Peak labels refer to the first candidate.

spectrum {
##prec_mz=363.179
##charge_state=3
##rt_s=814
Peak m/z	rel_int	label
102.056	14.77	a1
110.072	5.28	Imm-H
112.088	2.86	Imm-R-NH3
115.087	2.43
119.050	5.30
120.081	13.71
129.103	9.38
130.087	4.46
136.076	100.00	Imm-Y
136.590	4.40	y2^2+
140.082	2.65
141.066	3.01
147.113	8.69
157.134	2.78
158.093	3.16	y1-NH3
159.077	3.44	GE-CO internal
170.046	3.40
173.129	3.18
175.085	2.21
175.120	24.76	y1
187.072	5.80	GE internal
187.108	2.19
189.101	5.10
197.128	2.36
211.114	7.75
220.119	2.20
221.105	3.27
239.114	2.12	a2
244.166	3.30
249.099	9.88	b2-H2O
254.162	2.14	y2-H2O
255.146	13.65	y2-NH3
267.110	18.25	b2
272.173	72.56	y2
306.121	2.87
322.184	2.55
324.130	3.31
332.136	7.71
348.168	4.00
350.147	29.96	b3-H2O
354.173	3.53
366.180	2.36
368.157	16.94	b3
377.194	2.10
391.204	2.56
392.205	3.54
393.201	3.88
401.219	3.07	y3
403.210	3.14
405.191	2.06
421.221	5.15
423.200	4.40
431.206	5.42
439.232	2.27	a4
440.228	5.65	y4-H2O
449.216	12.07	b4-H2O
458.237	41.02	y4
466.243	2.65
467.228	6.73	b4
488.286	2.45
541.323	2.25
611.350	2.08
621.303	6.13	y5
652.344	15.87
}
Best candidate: EHTVYGEPR
ID confidence: very strong
Cleavages seen: 7 of 8; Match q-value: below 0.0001; Protein: Melanoma-associated antigen 4 (MAGEA4, P43358); Organism: Homo sapiens; Observed mass: 1086.515 Da

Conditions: Organism of origin: Homo sapiens. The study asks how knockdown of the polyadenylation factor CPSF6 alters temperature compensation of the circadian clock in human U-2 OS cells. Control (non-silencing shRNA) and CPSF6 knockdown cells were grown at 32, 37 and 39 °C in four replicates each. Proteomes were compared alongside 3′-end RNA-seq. The sample: strain: U-2 OS; material: cells. Cleaved with trypsin. Note that the data were acquired on Q Exactive HF with HCD fragmentation.